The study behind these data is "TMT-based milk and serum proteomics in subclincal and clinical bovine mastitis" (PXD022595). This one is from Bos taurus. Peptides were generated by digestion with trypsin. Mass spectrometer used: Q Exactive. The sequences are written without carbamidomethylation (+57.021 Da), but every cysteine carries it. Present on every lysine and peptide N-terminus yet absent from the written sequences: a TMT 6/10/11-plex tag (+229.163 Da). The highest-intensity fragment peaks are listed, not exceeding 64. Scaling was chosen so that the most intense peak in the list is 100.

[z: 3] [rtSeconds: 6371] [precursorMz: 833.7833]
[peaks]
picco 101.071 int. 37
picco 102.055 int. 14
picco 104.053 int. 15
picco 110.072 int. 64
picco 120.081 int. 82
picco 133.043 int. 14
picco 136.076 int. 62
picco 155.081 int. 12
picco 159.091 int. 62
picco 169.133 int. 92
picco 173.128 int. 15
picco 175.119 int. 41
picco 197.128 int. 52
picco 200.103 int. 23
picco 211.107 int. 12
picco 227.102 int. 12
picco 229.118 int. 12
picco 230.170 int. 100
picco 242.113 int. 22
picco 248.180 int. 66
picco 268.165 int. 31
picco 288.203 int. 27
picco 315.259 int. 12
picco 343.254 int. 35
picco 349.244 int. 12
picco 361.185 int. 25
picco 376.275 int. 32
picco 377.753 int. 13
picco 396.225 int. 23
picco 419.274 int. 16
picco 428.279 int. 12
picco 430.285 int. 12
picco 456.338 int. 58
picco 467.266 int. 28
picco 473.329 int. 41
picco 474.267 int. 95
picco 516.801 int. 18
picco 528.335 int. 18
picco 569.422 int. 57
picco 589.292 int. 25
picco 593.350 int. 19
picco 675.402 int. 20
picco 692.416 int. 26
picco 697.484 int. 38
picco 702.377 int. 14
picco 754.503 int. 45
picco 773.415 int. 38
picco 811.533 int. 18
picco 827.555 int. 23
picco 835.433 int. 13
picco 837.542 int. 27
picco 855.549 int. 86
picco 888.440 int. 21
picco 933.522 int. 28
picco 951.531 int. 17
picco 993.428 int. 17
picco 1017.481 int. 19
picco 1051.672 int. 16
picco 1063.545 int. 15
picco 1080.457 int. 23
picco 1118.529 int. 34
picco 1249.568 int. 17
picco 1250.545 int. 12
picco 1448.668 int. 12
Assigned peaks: whole tag = 230.17; y4 = 474.27; b6 = 855.55; b2 = 456.34; b3 = 569.42; b5 = 754.50; y7 = 773.42; b4 = 697.48; imm(Q) = 101.07; b1 = 343.25; y10 = 1118.53; int. PVA = 268.17; y2 = 288.20; b6-H2O = 837.54; y5 = 589.29; a6 = 827.56; int. PVAQ = 396.23; y8 = 888.44; y9 = 1017.48; y11 = 1249.57; b8 = 1051.67; imm(M) = 104.05; y6 = 702.38; imm(E) = 102.06; a1 = 315.26; y13 = 1448.67
Candidate peptides:
* ILLQGTPVAQMTEDAIDGERL - 99%
Chemical formula: C105[13C]4H184N27[15N]O36S
Precursor mass error: +1.1 ppm
Intensity explained: 46%
Cleavages seen: 16 of 20
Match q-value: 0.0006
From protein: Complement C3 (C3, Q2UVX4)
Protein positions: 979-999
Organism: Bos taurus
Precursor neutral mass: 2498.328 Da